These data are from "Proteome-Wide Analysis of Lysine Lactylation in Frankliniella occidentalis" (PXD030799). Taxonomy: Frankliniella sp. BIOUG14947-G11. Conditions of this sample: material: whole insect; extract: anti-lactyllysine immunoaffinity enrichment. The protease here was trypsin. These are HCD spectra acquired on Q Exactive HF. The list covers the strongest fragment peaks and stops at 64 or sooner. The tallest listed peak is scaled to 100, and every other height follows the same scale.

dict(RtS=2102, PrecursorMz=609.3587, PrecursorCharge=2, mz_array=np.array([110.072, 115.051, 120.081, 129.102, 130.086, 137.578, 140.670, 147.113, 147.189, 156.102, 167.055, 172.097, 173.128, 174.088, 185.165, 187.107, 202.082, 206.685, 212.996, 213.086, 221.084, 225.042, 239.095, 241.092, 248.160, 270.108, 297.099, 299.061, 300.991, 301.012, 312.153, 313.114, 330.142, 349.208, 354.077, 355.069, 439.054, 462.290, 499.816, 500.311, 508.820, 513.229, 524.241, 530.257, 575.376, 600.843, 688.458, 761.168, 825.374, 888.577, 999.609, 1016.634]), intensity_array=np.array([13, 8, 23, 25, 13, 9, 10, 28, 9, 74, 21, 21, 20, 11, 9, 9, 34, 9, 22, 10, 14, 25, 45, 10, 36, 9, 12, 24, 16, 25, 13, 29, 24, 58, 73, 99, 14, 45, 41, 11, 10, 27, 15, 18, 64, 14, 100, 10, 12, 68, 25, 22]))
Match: SNQK(lac)ILLTTK (90%)
Mods: lactylation on K4
Theoretical neutral mass: 1216.7027 Da
Precursor error: +0.1 ppm
Matched intensity: 51%
Source protein: Oligomycin sensitivity conferral protein (LOC113204603, A0A6J1S3K7)
Position in protein: 163-172
Order not shown by the fragments: S1-N2
Annotation:
147.11  y1
248.16  y2
349.21  y3
462.29  y4
575.38  y5
688.46  y6
888.58  y7
1016.63  y8
508.82  y8²⁺
202.08  b2
330.14  b3
530.26  b4
129.10  y1-H2O
130.09  y1-NH3
999.61  y8-NH3
499.82  y8-H2O²⁺
500.31  y8-NH3²⁺
313.11  b3-NH3
513.23  b4-NH3
174.09  a2
600.84  parent-NH3²⁺